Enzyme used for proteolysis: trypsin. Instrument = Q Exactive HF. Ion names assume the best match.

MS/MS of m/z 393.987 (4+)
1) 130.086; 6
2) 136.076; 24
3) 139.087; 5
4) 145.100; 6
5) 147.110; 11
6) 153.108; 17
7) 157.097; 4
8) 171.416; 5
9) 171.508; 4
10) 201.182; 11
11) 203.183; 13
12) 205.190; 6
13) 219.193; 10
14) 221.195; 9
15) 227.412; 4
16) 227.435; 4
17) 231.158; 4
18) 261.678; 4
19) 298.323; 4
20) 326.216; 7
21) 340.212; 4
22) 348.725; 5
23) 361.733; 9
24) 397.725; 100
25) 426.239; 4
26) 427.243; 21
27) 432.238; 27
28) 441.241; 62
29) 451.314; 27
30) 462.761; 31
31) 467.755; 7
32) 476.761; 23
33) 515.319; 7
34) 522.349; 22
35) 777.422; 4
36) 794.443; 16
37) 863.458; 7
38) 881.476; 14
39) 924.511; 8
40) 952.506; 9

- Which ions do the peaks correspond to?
  451.314,y1 +K(+304.21)
522.349,y2 +A
261.678,y2^2
231.158,b1^2 +(+304.21)-R
340.212,b3^2 +AF
794.443,b4 +D
397.725,b4^2
881.476,b5 +S
441.241,b5^2
952.506,b6 +A
476.761,b6^2
515.319,b2-17
777.422,b4-17
863.458,b5-18
432.238,b5-18^2
467.755,b6-18^2
924.511,a6

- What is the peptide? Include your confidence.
  * (+304.21)-RAFDSAVAK(+304.21) (confidence 0.99)

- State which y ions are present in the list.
  y1 and y2.

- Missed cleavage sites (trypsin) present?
  Missed cleavages: 1; C-terminal to R1.